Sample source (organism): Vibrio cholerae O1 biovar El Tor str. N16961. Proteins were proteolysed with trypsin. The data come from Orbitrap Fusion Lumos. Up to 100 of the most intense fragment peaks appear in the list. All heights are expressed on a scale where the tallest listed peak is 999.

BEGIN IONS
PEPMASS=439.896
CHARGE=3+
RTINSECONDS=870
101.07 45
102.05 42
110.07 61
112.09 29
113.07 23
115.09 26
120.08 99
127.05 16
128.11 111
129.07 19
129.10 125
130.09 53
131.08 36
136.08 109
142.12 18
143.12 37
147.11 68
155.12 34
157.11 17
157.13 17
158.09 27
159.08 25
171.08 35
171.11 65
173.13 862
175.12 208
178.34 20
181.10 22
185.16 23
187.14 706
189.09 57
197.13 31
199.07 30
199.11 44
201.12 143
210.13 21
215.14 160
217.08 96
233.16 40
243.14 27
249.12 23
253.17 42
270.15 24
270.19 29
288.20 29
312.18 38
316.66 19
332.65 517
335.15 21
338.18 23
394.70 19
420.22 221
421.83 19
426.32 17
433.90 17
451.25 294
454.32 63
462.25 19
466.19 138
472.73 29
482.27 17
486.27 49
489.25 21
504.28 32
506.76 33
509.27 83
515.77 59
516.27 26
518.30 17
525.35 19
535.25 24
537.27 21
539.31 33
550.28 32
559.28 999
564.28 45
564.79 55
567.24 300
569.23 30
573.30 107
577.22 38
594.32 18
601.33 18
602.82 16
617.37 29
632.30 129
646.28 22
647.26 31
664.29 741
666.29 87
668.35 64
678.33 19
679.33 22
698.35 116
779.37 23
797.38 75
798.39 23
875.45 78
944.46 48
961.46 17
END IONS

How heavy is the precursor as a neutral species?
1316.666 Da, found by subtracting 1.00728 from the m/z and multiplying the difference by 3.

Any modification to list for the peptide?
Yes. The peptide carries the following: deamidation on N8.

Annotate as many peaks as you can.
175.12: y1
420.22: y4
535.25: y5
632.30: y6
316.66: y6²⁺
451.25: y8²⁺
515.77: y9²⁺
559.28: y10²⁺
201.12: b2
157.11: y1-H2O
158.09: y1-NH3
506.76: y9-H2O²⁺
550.28: y10-H2O²⁺
270.15: b3-H2O
173.13: a2
433.90: precursor-H2O³⁺
482.27: int. LRPN[Deamidated]
486.27: int. SELR
102.05: Imm-E
112.09: Imm-R-NH3

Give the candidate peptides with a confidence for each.
SLSELRPN[Deamidated]GTSR
Chance of being right: 0.99

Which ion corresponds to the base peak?
m/z 559.28 = y10²⁺; the last 10 residues (SELRPNGTSR), charge 2+.

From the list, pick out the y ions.
y1, y4, y5, y6, y8, y9 and y10.

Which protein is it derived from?
Transcriptional regulator, TetR family (VC_1741, Q9KRA1), residues 113 to 124.

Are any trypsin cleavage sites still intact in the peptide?
The peptide contains none.